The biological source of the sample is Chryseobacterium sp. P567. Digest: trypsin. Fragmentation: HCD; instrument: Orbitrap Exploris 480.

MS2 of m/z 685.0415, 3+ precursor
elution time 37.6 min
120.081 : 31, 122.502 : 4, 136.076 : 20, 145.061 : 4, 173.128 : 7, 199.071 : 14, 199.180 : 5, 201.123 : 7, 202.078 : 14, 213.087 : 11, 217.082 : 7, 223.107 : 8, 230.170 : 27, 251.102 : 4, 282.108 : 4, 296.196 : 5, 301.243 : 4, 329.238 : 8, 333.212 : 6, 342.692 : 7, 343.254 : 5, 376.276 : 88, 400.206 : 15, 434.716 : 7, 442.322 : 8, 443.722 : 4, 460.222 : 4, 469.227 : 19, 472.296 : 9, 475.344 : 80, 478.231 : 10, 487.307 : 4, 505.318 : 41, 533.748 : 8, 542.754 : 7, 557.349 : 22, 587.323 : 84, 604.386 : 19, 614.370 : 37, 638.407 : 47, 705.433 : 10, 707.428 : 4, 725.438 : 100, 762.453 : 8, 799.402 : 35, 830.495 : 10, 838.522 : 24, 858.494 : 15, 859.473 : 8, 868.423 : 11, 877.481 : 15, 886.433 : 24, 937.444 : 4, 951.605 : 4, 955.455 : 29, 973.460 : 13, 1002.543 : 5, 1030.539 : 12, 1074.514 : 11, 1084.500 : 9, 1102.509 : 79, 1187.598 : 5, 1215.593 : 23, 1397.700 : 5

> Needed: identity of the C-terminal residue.
Lysine [K].

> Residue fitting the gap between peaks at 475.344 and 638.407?
The step is 163.063; tyrosine (Y) has residue mass 163.063 and matches it.

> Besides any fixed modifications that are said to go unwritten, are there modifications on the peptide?
Modified: yes (a TMT 6/10/11-plex tag on the N-terminus and a TMT 6/10/11-plex tag on K14).

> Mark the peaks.
376.276: y1 +K(tmt)
475.344: y2 +V
638.407: y3 +Y
725.438: y4 +S
838.522: y5 +I
951.605: y6 +L
343.254: b1 +(tmt)-I
472.296: b2 +E
587.323: b3 +D
799.402: b5 +PD
886.433: b6 +S
973.460: b7 +S
1102.509: b8 +E
1215.593: b9 +L
707.428: y4-H2O
868.423: b6-H2O
955.455: b7-H2O
1084.500: b8-H2O
1397.700: b11-H2O
1074.514: a8
1187.598: a9
173.128: int IS-CO
199.071: int SE-H2O
201.123: int IS
213.087: int DP
217.082: int SE
223.107: int SY-CO
251.102: int SY
136.076: imm. Y
230.170: tag ion

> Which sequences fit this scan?
- (tmt)-IEDPDSSELISYVK(tmt) (confident, 99%)

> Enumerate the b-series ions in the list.
b1, b2, b3, b5, b6, b7, b8 and b9.

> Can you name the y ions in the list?
y1, y2, y3, y4, y5 and y6.

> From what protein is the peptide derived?
DUF1015 domain-containing protein (EG352_01605, A0AAD1DUU0, Chryseobacterium indologenes), residues 335 to 348 (not unique: other genes encoding it, 1).